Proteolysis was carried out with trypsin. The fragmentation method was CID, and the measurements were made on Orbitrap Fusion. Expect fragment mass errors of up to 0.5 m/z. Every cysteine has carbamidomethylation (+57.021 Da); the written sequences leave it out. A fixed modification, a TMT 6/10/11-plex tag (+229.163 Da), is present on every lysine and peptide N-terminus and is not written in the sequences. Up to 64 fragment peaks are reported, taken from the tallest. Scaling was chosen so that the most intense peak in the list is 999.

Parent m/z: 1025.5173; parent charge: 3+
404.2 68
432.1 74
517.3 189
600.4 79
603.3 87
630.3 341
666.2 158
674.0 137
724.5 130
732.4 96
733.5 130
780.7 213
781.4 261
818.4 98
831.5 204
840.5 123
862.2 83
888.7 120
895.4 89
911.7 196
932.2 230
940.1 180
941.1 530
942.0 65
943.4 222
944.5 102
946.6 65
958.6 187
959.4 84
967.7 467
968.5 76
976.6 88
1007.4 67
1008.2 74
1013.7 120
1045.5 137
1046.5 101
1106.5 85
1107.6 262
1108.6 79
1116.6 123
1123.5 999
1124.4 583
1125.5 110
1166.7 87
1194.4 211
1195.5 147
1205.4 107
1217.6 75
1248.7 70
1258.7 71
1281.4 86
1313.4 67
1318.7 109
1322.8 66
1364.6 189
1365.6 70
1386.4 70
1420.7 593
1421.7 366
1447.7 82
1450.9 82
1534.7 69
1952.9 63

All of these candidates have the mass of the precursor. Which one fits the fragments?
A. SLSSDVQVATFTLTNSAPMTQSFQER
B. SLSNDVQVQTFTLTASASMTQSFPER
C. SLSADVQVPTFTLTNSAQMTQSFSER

(A)
Matched ions (b and y): 14 for A, 2 for B and 2 for C.

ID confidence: secure, 99%
Peaks accounted for:
432.1 y3+
517.3 b3+
666.2 y5+
733.5 b12++
818.4 b6+
831.5 b14-H2O++
840.5 b14++
888.7 b15-H2O++
895.4 y7+
932.2 b16-H2O++
941.1 b16++
946.6 b7+
967.7 b17-H2O++
976.6 b17++
1045.5 b8+
1046.5 b8+ isotope
1106.5 y9-NH3+
1116.6 b9+
1123.5 y9+
1124.4 y9+ isotope
1194.4 y10+
1195.5 y10+ isotope
1205.4 b21++
1217.6 b10+
1248.7 b22++
1281.4 y11+
1364.6 b11+
1365.6 b11+ isotope
1386.4 b24++
1447.7 b12-H2O+
1450.9 b25++